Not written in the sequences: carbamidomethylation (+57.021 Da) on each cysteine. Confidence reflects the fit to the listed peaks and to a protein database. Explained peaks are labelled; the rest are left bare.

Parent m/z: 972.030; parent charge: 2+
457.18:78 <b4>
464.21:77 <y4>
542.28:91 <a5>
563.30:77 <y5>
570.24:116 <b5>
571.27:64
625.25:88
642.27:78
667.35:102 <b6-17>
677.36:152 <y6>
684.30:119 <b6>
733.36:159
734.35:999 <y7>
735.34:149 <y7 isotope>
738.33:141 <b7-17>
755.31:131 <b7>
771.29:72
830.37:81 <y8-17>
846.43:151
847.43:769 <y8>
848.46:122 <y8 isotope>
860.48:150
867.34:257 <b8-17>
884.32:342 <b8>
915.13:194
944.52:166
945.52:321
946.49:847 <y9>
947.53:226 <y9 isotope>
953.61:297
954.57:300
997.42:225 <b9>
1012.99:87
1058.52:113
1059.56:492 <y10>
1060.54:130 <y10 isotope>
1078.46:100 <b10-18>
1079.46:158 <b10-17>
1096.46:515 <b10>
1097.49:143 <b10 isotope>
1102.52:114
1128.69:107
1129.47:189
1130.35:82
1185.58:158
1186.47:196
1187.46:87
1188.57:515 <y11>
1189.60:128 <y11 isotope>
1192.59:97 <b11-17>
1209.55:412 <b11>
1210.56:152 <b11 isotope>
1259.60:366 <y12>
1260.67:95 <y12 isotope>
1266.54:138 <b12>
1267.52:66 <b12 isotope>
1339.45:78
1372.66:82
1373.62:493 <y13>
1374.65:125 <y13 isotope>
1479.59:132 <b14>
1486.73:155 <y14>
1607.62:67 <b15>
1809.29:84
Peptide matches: {"LPDMLNAEIVLGNVQNAK(+4.03)": "99%"}
Modifications: a SILAC label on K18; Elemental formula: C84H139[2H]4N23O27S; Backbone bonds with an ion: 12 of 17; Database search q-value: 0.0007; Source protein: U5 small nuclear ribonucleoprotein 200 kDa helicase (SNRNP200, O75643); Position in protein: 897-914; Protein's organism: Homo sapiens

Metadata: Organism: Homo sapiens. Conditions of this sample: strain: 293T; material: cell lysate; extract: streptavidin affinity purification. Proteolysis: trypsin. The instrument in this experiment was LTQ Orbitrap Velos. Fragment masses are of low resolution, good to about 0.5 m/z.